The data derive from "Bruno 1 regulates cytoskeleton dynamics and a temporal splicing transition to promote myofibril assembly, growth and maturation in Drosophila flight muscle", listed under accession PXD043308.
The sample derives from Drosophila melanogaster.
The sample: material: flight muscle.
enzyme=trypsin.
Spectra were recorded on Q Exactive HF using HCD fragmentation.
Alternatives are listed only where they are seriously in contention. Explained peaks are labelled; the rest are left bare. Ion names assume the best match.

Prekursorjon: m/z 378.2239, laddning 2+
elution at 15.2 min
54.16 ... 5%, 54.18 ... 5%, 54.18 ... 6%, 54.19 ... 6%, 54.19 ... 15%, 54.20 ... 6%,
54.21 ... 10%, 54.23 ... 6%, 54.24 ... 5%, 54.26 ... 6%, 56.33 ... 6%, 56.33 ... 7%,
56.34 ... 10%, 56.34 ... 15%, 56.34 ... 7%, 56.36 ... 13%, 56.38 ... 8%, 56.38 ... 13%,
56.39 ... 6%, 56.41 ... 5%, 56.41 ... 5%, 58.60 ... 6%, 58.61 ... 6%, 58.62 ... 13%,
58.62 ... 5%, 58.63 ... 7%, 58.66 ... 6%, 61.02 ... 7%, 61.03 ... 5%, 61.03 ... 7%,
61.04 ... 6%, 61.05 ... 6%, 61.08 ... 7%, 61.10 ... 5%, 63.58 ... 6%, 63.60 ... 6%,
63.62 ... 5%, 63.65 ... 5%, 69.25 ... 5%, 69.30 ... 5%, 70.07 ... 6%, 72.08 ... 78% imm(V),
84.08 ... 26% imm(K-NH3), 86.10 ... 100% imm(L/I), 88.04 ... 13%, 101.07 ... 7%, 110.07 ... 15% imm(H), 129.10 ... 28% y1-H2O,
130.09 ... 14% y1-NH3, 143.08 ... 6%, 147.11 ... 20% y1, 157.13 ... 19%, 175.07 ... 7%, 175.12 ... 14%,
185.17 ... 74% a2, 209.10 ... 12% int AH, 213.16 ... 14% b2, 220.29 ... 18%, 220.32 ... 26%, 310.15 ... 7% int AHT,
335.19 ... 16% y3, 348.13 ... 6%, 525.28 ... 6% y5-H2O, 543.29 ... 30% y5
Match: VIAHTSK - 0.60
Precursor neutral mass: 754.433 Da